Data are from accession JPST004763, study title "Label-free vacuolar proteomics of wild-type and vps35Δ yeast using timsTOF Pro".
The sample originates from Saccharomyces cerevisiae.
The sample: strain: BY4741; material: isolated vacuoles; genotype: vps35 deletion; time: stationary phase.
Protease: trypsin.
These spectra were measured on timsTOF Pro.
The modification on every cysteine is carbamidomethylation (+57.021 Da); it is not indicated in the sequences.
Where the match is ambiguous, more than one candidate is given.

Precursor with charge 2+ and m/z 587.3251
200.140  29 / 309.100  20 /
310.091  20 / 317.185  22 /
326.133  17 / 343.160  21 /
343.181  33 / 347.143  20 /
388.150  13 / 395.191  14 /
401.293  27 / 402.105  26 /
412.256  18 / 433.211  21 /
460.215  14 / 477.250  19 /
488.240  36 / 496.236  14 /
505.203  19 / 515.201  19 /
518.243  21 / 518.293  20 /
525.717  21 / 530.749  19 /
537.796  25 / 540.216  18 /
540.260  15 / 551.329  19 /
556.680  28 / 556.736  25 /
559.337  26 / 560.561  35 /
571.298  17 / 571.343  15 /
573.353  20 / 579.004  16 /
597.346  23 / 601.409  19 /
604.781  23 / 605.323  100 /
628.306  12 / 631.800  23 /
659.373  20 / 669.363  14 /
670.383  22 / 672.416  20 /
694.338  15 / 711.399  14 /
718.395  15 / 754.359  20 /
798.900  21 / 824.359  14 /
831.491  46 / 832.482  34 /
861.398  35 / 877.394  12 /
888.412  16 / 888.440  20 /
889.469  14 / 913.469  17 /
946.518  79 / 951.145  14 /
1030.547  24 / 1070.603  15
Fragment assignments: 518.29 y5, 605.32 y6 +S, 831.49 y8 +IL, 946.52 y9 +D, 343.16 b3 +NID, 326.13 b3-NH3, 200.14 a2
Candidate peptides:
- NIDILSGSLNK: 99%
Mass error: -3.8 ppm | Protein match: Factor arrest protein 7 (FAR7, P43592) | Precursor neutral mass: 1172.636 Da | Order not fixed by the main ion series: N1-I2, G7-K11